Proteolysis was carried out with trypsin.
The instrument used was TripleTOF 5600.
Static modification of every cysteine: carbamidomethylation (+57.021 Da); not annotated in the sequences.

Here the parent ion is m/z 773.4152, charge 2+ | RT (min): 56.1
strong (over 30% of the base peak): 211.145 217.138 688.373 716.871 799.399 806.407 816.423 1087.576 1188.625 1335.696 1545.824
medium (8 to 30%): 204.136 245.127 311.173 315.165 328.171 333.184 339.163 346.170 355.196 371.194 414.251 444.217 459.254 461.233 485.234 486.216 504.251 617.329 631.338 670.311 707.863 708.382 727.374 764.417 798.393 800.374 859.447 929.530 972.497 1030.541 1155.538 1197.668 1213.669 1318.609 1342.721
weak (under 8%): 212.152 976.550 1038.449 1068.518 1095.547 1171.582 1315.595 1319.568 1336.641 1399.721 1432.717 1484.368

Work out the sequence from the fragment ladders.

With a charge of 2+, the precursor at m/z 773.4152 amounts to 1544.816 Da as a neutral molecule.

y series read C-terminus first; origin at water plus a proton (19.018):
y2 204.136: +185.118 = tentatively G + K, order unknown
y4 461.233: +257.097 = tentatively A + W, or C(+57.02) + P, or E + Q, order unknown
y6 631.338: +170.105 = tentatively A + V, or G + L/I, order unknown
y7 688.373: +57.035 = G
y8 816.423: +128.050 = Q
y10 1030.541: +214.118 = tentatively L/I + T, order unknown
y11 1087.576: +57.035 = G
y12 1188.625: +101.049 = T
y13 1335.696: +147.071 = F
End of the y ladder to MH+: 210.13 = tentatively L/I + P, order unknown

b ions read from the N-terminal end; the starting point is a proton (1.007):
b2 211.145: +210.138 = tentatively L/I + P, order unknown
b4 459.254: +248.109 = tentatively F + T, order unknown
b6 617.329: +158.075 = tentatively A + S, or G + T, order unknown
b 972.497: +355.168 = a gap, not read here
b 1399.721: +427.224 = a gap, not read here
Spacing between the final b ion and MH+ minus water: 128.09 = K

From b 617.329, y 1030.541 and the neutral mass: 101.04 = T
From b 617.329, y 816.423 and the neutral mass: 113.08 = L/I
From b 972.497, y 631.338 and the neutral mass: 57.00 = G
From b 972.497, y 461.233 and the neutral mass: 113.10 = L/I
From b 1399.721, y 204.136 and the neutral mass: 57.03 = G

So far the sequence reads (210.138 Da)FTGTLQGGL(257.097 Da)GK, with masses in place of the unread parts. Leu and Ile weigh the same, so both are written L.

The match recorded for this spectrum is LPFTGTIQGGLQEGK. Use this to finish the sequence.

210.138 Da is LP, whose residues add up to 210.137.
257.097 Da is QE, whose residues add up to 257.101.
Whole peptide: calculated 1544.820 Da, measured 1544.816.

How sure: 0.99
Explained peaks: 204.14 is y_2, 211.15 is b_2, 245.13 is internal-PF, 315.17 is y_3-18, 371.19 is internal-LQE, 444.22 is y_4-17, 459.25 is b_4, 461.23 is y_4, 617.33 is b_6, 631.34 is y_6, 688.37 is y_7, 707.86 is y_14-18^2, 716.87 is y_14^2, 764.42 is precursor-18^2, 799.40 is y_8-17, 816.42 is y_8, 972.50 is b_10, 1030.54 is y_10, 1087.58 is y_11, 1171.58 is y_12-17, 1188.63 is y_12, 1213.67 is b_12, 1335.70 is y_13, 1342.72 is b_13, 1399.72 is b_14, 1432.72 is y_14, 1545.82 is precursor